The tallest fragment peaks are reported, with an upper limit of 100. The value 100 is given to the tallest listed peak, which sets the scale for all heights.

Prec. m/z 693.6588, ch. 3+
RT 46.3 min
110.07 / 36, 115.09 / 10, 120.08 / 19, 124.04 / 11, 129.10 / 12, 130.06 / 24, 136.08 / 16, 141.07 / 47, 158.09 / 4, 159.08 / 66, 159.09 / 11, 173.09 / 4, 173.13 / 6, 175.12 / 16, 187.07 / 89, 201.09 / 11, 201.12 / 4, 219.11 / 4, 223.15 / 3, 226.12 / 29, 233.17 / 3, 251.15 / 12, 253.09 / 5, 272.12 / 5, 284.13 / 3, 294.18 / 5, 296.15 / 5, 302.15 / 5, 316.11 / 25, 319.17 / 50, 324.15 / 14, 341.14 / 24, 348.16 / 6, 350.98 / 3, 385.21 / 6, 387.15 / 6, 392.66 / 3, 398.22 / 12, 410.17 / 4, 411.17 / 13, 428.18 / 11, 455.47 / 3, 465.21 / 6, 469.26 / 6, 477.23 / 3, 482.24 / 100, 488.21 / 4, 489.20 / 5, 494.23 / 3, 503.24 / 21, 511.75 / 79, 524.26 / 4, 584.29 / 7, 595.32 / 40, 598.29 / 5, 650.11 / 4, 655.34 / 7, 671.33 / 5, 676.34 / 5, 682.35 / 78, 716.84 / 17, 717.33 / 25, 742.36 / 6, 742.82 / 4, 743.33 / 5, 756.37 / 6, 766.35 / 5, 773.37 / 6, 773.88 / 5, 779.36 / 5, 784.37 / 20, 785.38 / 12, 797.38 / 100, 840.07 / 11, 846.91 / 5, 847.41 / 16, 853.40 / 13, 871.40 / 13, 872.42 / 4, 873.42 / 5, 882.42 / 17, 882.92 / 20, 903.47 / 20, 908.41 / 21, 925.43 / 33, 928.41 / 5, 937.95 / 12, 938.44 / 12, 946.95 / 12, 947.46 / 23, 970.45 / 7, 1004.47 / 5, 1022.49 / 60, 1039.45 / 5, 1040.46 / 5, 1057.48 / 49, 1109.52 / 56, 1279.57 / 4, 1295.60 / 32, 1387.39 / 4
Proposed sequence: GEEAFLHWSPQDSLYGSR
Probability: 99%
Mods: none
Formula: C93H131N25O30
Error: +2.5 ppm
Explained intensity: 81%
Cleavages seen: 15 of 17
Protein match: Glutaminyl-peptide cyclotransferase (QPCT, Q16769)
Position in protein: 200-217
Protein's organism: Homo sapiens
Order not fixed by the main ion series: G1-E2, G16-S17
Matched peaks: H immonium 110.07; F immonium 120.08; Y immonium 136.08; y1-NH3 158.09; a2 159.08; W immonium 159.09; int EA-CO 173.09; int SL-CO 173.13; y1 175.12; b2 187.07; int EA 201.09; int SL 201.12; int AF 219.11; int LH-CO 223.15; int PQ 226.12; int LH 251.15; int HW-CO 296.15; y3-NH3 302.15; b3 316.11; y3 319.17; int HW 324.15; int PQD 341.14; int EAF 348.16; b4 387.15; int FLH 398.22; int HWS 411.17; int SPQD 428.18; y4-NH3 465.21; int AFLH 469.26; y4 482.24; y9-NH3++ 503.24; y9++ 511.75; int LHWS 524.26; int FLHW 584.29; y5 595.32; y6 682.35; y12++ 716.84; y12++ 13C 717.33; b13++ 742.82; a7 756.37; b7-H2O 766.35; y13++ 773.37; y7-H2O 779.36; b7 784.37; y7 797.38; y14++ 846.91; y15-H2O++ 873.42; y15++ 882.42; y15++ 13C 882.92; y8-NH3 908.41; y8 925.43; y16-H2O++ 937.95; y16-NH3++ 938.44; y16++ 946.95; b8 970.45; y9-H2O 1004.47; y9 1022.49; b9-H2O 1039.45; b9-H2O 13C 1040.46; b9 1057.48; y10 1109.52; y11 1295.60

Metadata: The analysed material came from Homo sapiens. For these spectra the fragmentation method was HCD.